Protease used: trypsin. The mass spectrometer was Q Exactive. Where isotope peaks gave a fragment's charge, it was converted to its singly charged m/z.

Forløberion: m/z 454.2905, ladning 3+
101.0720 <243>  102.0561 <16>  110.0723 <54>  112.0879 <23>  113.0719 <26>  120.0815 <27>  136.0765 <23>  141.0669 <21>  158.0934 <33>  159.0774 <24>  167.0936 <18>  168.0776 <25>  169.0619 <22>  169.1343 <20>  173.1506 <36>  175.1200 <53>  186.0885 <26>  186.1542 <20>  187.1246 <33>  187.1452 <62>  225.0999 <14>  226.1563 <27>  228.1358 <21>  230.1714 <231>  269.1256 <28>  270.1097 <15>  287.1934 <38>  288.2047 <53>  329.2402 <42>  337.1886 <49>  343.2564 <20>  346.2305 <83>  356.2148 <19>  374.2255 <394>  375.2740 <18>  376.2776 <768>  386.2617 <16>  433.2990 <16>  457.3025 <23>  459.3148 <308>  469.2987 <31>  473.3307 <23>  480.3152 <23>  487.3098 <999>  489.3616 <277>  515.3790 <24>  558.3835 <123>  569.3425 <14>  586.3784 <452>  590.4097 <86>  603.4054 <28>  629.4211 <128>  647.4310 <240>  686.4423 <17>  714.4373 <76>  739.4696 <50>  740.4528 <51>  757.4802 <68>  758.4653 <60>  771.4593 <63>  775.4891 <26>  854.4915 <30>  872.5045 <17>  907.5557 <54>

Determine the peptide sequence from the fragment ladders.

Precursor neutral mass is 1359.850 Da (m/z 454.2905, charge state 3+).

y ions: C-terminus first, starting mass water plus a proton (19.018):
y1 376.2776: +357.2598 = K(+229.16)
y2 489.3616: +113.0840 = L/I
y3 590.4097: +101.0481 = T
y4 647.4310: +57.0213 = G
y5 775.4891: +128.0581 = Q
Interval from the last y ion to the full peptide (MH+): 585.37 = an unassigned stretch

b fragments, read from the N-terminus, starting with one proton (1.007):
b1 287.1934: +286.1861 = G with the terminal +229.16
b2 374.2255: +87.0321 = S
b3 487.3098: +113.0843 = L/I
b4 586.3784: +99.0686 = V
b5 714.4373: +128.0589 = Q
b6 771.4593: +57.0220 = G
b7 872.5045: +101.0452 = T
Remainder from the last b ion to MH+ minus water: 470.34 = a gap (could be K(+229.16) + L/I, in either order)

The matched peptide is [TMT6plex]-GSLVQGTIK[TMT6plex], calculated mass 1359.849 Da. The steps do not tell L from I, so the letters chosen there are not shown by the ladders.

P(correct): 0.99
Peak identities:
imm. Q	101.0720
GT-H2O internal	141.0669
QG-CO internal	158.0934
GT internal	159.0774
QG internal	186.0885
VQ internal	228.1358
whole tag	230.1714
b1+	287.1934
a2+	346.2305
b2-H2O+	356.2148
b2+	374.2255
y1+	376.2776
a3+	459.3148
b3-H2O+	469.2987
b3+	487.3098
y2+	489.3616
a4+	558.3835
b4+	586.3784
y3+	590.4097
y4-H2O+	629.4211
y4+	647.4310
a5+	686.4423
b5+	714.4373
y5-H2O+	757.4802
y5-NH3+	758.4653
b6+	771.4593
y5+	775.4891
b7-H2O+	854.4915
b7+	872.5045